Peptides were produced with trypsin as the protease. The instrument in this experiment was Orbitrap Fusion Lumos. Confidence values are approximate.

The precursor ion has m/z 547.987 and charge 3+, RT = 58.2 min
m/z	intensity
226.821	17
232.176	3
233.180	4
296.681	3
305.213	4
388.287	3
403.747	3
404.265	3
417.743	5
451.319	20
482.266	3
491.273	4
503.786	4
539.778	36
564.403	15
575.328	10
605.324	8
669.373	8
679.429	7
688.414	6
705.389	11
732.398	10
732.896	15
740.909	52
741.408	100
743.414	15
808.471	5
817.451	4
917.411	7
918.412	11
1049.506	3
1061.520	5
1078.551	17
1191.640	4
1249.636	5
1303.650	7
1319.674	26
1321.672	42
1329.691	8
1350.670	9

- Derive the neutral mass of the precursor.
  Take the m/z, subtract 1.00728, multiply what remains by 3, and you get 1640.939 Da.

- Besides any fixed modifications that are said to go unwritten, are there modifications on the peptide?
  Yes, modified as follows: a TMTpro tag on the N-terminus and a TMTpro tag on K8.

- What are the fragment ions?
  539.778 b6++, 451.319 y1+, 1078.551 b6+, 564.403 y2+, 575.328 b2-NH3+, 679.429 y3+, 688.414 b3-NH3+, 808.471 y4+, 1061.520 b6-NH3+, 417.743 b4++, 305.213 tag ion, 1191.640 b7+, 817.451 b4-NH3+, 482.266 b5++, 296.681 b2++

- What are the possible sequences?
  (tmtpro)-MRIEEDLK(tmtpro) (0.99)

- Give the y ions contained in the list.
  y1, y2, y3 and y4.

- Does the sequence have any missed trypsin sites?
  1: after R2.